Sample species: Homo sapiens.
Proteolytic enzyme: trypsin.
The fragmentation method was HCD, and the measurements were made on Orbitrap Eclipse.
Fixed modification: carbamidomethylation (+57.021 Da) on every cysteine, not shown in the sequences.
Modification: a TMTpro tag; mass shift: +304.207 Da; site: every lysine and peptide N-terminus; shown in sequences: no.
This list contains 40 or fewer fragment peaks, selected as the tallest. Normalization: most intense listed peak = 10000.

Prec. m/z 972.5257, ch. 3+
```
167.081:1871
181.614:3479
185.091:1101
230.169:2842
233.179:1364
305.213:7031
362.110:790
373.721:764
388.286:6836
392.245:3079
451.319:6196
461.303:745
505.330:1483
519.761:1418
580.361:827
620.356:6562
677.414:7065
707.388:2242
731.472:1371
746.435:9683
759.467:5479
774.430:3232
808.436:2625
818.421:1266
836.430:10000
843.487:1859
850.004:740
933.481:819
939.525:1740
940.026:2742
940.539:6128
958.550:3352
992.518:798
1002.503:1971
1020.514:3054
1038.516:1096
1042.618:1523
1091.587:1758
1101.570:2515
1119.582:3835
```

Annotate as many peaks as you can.
451.319 → y1
580.361 → y2
677.414 → y3
1038.516 → y6
519.761 → y6^2+
392.245 → b1
505.330 → b2
620.356 → b3
707.388 → b4
836.430 → b5
933.481 → b6
1020.514 → b7
1119.582 → b8
939.525 → b13^2+
746.435 → y4-H3PO4
373.721 → y4-H3PO4^2+
843.487 → y5-H3PO4
940.539 → y6-H3PO4
850.004 → y11-H3PO4^2+
818.421 → b5-H2O
1002.503 → b7-H2O
1101.570 → b8-H2O
808.436 → a5
992.518 → a7
1091.587 → a8
167.081 → int PS-H2O
185.091 → int PS
362.110 → int PPS[Phospho]
759.467 → int PSAAK
305.213 → whole tag
940.026 → b13^2+ 13C

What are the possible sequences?
SLDSEPSVPSAAKPPS[Phospho]PEK
Conf.: 99%
Other contenders: none

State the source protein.
Pogo transposable element with ZNF domain (POGZ, Q7Z3K3), residues 410 to 428.

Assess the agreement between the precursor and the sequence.
theoretical_mz=972.5243; error=+1.4 ppm.

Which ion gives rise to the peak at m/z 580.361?
m/z 580.361 is labelled y2, which refers to the last 2 residues (EK), charge 1+.